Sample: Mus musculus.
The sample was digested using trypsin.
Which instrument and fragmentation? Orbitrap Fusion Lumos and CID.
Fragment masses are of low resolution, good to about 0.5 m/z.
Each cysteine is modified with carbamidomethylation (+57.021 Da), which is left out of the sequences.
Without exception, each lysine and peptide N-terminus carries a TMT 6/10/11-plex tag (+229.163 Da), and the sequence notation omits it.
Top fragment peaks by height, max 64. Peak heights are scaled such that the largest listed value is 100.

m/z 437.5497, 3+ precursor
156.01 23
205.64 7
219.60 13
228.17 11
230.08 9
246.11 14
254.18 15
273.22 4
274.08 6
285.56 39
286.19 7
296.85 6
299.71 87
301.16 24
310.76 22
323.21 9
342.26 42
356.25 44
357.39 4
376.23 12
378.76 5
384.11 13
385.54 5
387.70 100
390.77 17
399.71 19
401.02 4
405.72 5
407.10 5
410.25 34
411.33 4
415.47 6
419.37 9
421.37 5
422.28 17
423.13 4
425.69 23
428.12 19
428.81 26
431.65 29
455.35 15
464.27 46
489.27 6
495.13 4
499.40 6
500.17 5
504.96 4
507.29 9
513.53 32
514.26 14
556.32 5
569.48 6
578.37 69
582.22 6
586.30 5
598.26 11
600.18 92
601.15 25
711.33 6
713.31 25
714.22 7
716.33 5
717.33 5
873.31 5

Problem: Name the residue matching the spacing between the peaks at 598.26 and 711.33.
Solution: gap=113.07; residue=leucine or isoleucine (L/I); residue mass=113.08

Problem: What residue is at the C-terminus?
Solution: The residue is histidine (H).

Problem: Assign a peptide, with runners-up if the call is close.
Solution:
#1 AHCLSEVEH, probability 99%

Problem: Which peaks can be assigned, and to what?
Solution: y5 = 600.18, b3(2+) = 299.71, b8(2+) = 578.37, b6(2+) = 464.27, b4(2+) = 356.25, a2 = 410.25, b7(2+) = 513.53, precursor-H2O(3+) = 431.65, y6 = 713.31, y5 M+1 = 601.15, b1 = 301.16, y1 = 156.01, y7-H2O(2+) = 428.12, b5(2+) = 399.71, b5-H2O(2+) = 390.77, b6-H2O(2+) = 455.35, b2(2+) = 219.60, y3 = 384.11, b3 = 598.26, y6 M+1 = 714.22, b4 = 711.33, y5-H2O = 582.22, y7 = 873.31, a1 = 273.22

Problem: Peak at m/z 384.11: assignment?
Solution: m/z 384.11 is labelled y3, which refers to the last 3 residues (VEH), charge 1+.

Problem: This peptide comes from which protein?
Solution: Albumin (Alb, P07724), residues 311 to 319.

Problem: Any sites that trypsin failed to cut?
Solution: Missed cleavages: none.